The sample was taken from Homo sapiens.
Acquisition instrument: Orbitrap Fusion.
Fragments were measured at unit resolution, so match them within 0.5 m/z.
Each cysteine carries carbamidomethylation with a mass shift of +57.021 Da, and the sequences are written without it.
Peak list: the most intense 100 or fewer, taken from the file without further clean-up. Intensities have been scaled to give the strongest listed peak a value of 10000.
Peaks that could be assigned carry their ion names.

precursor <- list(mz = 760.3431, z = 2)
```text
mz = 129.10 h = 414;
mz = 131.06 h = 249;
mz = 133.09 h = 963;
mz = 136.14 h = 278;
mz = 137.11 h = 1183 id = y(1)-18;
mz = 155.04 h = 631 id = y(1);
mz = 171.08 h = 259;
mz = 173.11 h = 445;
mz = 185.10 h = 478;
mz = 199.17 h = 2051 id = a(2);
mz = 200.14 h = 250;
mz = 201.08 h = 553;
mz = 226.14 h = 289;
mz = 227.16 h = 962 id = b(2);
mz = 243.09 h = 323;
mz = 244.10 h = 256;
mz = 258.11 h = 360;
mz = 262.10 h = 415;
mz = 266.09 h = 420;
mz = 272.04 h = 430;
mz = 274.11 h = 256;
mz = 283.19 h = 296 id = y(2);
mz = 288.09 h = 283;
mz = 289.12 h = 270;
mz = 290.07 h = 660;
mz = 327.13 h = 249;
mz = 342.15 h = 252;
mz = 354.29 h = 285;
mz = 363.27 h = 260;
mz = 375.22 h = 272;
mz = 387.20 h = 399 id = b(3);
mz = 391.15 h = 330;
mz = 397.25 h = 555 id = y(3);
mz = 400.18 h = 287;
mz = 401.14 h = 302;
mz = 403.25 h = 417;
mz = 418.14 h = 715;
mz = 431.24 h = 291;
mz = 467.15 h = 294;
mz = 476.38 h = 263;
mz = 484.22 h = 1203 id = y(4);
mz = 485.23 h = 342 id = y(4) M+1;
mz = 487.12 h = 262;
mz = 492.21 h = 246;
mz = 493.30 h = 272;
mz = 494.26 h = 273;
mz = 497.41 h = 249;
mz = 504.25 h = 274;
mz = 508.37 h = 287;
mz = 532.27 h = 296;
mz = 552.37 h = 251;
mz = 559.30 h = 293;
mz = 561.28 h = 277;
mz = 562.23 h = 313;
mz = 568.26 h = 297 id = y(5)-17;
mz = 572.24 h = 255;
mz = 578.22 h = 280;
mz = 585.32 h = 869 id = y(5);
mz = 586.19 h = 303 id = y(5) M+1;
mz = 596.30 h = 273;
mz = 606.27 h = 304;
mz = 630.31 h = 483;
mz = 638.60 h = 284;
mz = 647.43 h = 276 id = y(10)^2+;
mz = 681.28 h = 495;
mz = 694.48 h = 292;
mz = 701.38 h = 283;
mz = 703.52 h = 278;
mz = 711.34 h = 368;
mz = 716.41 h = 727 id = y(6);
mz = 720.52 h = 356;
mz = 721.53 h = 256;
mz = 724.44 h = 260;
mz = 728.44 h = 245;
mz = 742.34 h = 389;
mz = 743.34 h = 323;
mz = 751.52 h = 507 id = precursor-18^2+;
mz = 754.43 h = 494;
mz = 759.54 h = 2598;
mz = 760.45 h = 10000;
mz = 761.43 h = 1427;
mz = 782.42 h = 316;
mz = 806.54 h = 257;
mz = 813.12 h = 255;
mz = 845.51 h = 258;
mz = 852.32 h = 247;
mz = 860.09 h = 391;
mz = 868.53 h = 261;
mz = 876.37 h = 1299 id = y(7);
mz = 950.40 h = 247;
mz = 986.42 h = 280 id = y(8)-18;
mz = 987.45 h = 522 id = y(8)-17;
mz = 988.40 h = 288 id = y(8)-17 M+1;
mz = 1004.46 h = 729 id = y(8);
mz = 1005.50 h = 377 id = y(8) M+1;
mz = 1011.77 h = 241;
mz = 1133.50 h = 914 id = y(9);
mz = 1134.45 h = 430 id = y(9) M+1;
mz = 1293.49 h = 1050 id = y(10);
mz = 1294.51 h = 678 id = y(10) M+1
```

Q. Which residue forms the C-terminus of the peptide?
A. K = lysine.

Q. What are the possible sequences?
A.
* ILCEQCMTSNQK[+8.0142] [99%]

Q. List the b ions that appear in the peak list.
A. b2 and b3.

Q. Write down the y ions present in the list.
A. y1, y2, y3, y4, y5, y6, y7, y8, y9 and y10.